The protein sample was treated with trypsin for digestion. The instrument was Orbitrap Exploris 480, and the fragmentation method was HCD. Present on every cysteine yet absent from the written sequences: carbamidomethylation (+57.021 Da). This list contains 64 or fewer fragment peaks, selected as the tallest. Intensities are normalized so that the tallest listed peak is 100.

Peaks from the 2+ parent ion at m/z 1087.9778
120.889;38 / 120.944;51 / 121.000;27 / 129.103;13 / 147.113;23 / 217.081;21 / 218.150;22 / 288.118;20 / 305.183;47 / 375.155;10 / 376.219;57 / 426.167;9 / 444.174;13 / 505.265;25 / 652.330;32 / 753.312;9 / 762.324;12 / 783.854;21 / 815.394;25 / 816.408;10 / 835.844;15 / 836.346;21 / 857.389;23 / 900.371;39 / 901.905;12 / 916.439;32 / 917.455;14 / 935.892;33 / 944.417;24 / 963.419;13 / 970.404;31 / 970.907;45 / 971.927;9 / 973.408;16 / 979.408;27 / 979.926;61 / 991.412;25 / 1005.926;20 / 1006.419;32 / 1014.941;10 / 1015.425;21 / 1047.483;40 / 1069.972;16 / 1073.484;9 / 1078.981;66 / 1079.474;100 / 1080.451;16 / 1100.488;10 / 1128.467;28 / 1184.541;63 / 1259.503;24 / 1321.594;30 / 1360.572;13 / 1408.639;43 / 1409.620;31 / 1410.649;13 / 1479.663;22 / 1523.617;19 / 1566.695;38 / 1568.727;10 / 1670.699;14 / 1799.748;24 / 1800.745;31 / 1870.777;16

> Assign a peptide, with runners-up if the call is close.
SEASSFSASHHMTYFEASAK [0.99]

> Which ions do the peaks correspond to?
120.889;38 ? / 120.944;51 ? / 121.000;27 ? / 129.103;13 y1-H2O / 147.113;23 y1 / 217.081;21 b2 / 218.150;22 y2 / 288.118;20 b3 / 305.183;47 y3 / 375.155;10 b4 / 376.219;57 y4 / 426.167;9 ? / 444.174;13 b5-H2O / 505.265;25 y5 / 652.330;32 y6 / 753.312;9 b14-H2O 2+ / 762.324;12 b14 2+ / 783.854;21 y14 2+ / 815.394;25 y7 / 816.408;10 ? / 835.844;15 b15 2+ / 836.346;21 b9-H2O / 857.389;23 y15 2+ / 900.371;39 b16 2+ / 901.905;12 ? / 916.439;32 y8 / 917.455;14 ? / 935.892;33 b17 2+ / 944.417;24 y17 2+ / 963.419;13 a10 / 970.404;31 b18-H2O 2+ / 970.907;45 b18-H2O 2+ isotope / 971.927;9 ? / 973.408;16 b10-H2O / 979.408;27 b18 2+ / 979.926;61 y18 2+ / 991.412;25 b10 / 1005.926;20 b19-H2O 2+ / 1006.419;32 b19-H2O 2+ isotope / 1014.941;10 b19 2+ / 1015.425;21 ? / 1047.483;40 y9 / 1069.972;16 ? / 1073.484;9 ? / 1078.981;66 precursor-H2O 2+ / 1079.474;100 precursor-NH3 2+ / 1080.451;16 ? / 1100.488;10 ? / 1128.467;28 b11 / 1184.541;63 y10 / 1259.503;24 b12 / 1321.594;30 y11 / 1360.572;13 b13 / 1408.639;43 y12 / 1409.620;31 ? / 1410.649;13 ? / 1479.663;22 y13 / 1523.617;19 b14 / 1566.695;38 y14 / 1568.727;10 ? / 1670.699;14 b15 / 1799.748;24 b16 / 1800.745;31 b16 isotope / 1870.777;16 b17

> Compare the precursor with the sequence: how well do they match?
Theory gives m/z 1087.9760; the error is then +1.6 ppm.

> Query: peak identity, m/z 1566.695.
The identity of the m/z 1566.695 peak is y14: the last 14 residues (SASHHMTYFEASAK), charge 1+.

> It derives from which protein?
Ras-related protein R-Ras (Rras, P10833), residues 155 to 174.

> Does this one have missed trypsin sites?
Missed sites: 0.